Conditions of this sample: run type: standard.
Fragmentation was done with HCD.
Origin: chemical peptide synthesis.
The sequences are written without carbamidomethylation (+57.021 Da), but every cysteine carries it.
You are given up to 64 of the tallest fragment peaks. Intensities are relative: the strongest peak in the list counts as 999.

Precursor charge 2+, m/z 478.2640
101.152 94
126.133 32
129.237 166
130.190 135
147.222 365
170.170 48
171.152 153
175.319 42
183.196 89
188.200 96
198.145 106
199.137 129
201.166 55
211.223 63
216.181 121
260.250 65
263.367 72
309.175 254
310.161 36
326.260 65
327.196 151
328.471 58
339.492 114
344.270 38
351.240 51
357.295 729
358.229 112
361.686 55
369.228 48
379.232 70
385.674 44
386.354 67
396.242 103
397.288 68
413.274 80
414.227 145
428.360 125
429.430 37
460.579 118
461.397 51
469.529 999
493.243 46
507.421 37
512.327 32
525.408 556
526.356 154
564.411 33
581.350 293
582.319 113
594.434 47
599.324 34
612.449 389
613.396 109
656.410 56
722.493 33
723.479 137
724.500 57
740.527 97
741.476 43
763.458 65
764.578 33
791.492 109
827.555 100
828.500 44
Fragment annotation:
m/z 414.23: y8^2
Top candidate: QSQSPAPIK (tentative)
Precursor neutral mass: 954.513 Da